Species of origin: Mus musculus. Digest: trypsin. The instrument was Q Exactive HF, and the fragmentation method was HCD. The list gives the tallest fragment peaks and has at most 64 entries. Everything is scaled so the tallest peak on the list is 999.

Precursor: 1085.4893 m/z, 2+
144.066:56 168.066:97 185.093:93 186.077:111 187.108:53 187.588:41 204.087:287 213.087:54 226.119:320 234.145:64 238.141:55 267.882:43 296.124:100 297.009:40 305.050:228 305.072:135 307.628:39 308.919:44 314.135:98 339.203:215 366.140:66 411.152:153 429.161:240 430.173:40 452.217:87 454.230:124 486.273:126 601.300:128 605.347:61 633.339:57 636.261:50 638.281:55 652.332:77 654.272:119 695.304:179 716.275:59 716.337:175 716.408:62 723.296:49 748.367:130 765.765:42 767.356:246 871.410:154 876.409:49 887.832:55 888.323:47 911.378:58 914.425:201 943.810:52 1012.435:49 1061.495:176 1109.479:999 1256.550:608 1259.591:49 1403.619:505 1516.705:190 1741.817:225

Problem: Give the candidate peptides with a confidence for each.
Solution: DPTDPQLFFPTSEGGEMSSK
Probability correct: 99%
Next best: none

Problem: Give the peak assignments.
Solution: a2 185.09; b2 213.09; internal PQ 226.12; y2 234.15; b3-H2O 296.12; b3 314.14; internal PQL 339.20; b4-H2O 411.15; b4 429.16; y4 452.22; internal DPQL 454.23; internal PQLF 486.27; internal PQLFF 633.34; b6-H2O 636.26; y6 638.28; internal PTDPQL 652.33; b6 654.27; y7 695.30; b7 767.36; y16²⁺ 871.41; y9 911.38; b8 914.43; y10 1012.44; b9 1061.50; y11 1109.48; y12 1256.55; b11 1259.59; y13 1403.62; y14 1516.71; y16 1741.82

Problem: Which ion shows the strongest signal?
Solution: Ion: y11. m/z: 1109.479. Corresponds to the last 11 residues (PTSEGGEMSSK), charge 1+.